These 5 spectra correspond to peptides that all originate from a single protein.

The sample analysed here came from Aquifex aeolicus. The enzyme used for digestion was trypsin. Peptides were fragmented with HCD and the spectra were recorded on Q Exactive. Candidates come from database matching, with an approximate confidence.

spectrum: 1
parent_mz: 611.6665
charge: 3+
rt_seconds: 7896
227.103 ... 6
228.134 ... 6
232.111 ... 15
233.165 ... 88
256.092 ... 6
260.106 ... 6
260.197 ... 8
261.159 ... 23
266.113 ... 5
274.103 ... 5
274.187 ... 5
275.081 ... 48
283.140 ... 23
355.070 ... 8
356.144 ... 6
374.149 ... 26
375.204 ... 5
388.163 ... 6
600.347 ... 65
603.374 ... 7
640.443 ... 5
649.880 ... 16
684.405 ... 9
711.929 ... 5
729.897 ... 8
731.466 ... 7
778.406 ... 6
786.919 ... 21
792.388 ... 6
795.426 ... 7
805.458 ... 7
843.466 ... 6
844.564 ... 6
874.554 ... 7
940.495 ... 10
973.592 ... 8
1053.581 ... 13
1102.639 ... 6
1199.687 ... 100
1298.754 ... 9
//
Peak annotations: 1199.687 y10; 233.165 a2; 600.347 y10++; 275.081 internal-NC[Carbamidomethyl]; 374.149 internal-NC[Carbamidomethyl]V; 261.159 b2; 786.919 y13++; 649.880 y11++; 232.111 internal-C[Carbamidomethyl]V-CO; 1298.754 y11; 729.897 y12++; 973.592 y8; 260.197 y2; 731.466 y6; 603.374 y5; 388.163 internal-LNC[Carbamidomethyl]; 228.134 internal-LN; 356.144 internal-PEE; 227.103 internal-PE; 1102.639 y9; 843.466 y14++; 260.106 internal-C[Carbamidomethyl]V; 375.204 b3
Sequences that fit:
* FLNC[Carbamidomethyl]VPEELKETLLK (near certain)

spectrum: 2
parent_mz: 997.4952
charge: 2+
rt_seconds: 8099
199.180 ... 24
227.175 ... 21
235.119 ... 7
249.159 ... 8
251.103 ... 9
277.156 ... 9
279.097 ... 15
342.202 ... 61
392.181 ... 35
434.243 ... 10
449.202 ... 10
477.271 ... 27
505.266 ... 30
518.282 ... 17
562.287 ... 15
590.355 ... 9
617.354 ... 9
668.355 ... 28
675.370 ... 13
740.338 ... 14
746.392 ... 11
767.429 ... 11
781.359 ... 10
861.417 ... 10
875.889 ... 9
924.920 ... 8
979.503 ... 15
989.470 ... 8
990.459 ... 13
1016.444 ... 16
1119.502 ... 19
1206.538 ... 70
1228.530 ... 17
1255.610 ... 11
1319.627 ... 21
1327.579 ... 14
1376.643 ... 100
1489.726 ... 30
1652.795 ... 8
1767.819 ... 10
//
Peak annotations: 1376.643 y12; 1206.538 y10; 342.202 b3; 392.181 internal-LDY; 505.266 b4; 1489.726 y13; 477.271 a4; 199.180 a2; 227.175 b2; 1319.627 y11; 1119.502 y9; 518.282 y4; 279.097 internal-DY; 990.459 y8; 675.370 b6; 746.392 y6; 1767.819 y15; 449.202 internal-DYLG; 861.417 y7; 617.354 y5; 277.156 internal-YL; 251.103 internal-DY-CO; 1652.795 y14; 249.159 internal-YL-CO
Sequences that fit:
* LLDYLGLSEEDEVEELK (near certain)

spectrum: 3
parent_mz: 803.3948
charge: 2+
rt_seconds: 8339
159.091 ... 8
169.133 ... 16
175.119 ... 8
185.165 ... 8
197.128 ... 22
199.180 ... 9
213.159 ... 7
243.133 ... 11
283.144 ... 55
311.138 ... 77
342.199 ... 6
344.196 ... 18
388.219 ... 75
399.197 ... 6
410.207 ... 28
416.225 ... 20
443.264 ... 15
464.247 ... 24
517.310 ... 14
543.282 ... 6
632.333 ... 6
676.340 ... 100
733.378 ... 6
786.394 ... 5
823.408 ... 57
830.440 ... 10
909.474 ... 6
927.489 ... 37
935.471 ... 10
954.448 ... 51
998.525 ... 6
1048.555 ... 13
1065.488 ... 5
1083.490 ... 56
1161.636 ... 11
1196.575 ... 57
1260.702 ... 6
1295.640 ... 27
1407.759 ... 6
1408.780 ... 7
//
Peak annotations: 676.340 y6; 311.138 b2; 1196.575 y10; 823.408 y7; 1083.490 y9; 283.144 a2; 954.448 y8; 410.207 b3; 1295.640 y11; 416.225 y4; 243.133 internal-LE; 185.165 internal-VL-CO; 175.119 y1; 213.159 internal-VL; 342.199 internal-VLE; 399.197 y4-NH3; 1065.488 y9-H2O
Sequences that fit:
* FYVLEMFPYPSGR (near certain)

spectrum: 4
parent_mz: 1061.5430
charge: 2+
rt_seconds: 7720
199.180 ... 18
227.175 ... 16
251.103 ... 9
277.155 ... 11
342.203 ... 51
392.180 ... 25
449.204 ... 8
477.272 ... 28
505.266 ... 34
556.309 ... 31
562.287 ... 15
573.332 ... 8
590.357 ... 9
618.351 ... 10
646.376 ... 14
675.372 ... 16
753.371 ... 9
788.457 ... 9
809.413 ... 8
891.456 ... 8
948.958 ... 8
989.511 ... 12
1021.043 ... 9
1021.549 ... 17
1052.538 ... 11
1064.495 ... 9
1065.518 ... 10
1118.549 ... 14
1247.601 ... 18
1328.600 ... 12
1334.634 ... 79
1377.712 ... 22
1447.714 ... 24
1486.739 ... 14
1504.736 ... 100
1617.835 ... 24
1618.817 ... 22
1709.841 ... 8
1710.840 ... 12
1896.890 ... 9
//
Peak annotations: 1504.736 y13; 1334.634 y11; 342.203 b3; 505.266 b4; 477.272 a4; 392.180 internal-LDY; 1447.714 y12; 1617.835 y14; 1247.601 y10; 199.180 a2; 675.372 b6; 227.175 b2; 1118.549 y9; 646.376 y5; 1486.739 y13-H2O; 989.511 y8; 1052.538 p-H2O++; 277.155 internal-YL; 618.351 b5; 590.357 a5; 788.457 b7; 449.204 internal-DYLG; 809.413 y14++
Sequences that fit:
* LLDYLGLSEEDEVEELKK (near certain)

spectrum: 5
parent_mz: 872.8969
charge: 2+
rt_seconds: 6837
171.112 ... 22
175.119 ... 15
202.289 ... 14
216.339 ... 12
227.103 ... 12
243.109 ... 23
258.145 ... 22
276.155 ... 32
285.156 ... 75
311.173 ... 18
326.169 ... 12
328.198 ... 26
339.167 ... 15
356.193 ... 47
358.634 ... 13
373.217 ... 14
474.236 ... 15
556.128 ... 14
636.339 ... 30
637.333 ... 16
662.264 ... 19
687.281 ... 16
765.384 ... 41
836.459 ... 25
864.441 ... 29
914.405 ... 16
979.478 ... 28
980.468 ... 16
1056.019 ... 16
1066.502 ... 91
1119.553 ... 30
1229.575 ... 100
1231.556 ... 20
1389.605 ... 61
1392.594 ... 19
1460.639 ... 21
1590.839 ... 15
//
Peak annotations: 1229.575 y10; 1066.502 y9; 285.156 b3; 1389.605 y11; 356.193 b4; 765.384 y6; 276.155 y2; 636.339 y5; 864.441 y7; 979.478 y8; 328.198 a4; 243.109 internal-GNA; 258.145 y2-H2O; 171.112 b2; 1460.639 y12; 662.264 b6-NH3; 339.167 b4-NH3
Sequences that fit:
* LGNAC[Carbamidomethyl]YSDVENFVEK (near certain)

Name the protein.
Leucine--tRNA ligase subunit alpha (leuS, O66680).

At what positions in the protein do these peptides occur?
FYVLEMFPYPSGR (34-46), FLNCVPEELKETLLK (244-258), LGNACYSDVENFVEK (299-313), LLDYLGLSEEDEVEELK (607-623), LLDYLGLSEEDEVEELKK (607-624).

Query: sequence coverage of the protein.
10% coverage, from 61 of 634 residues.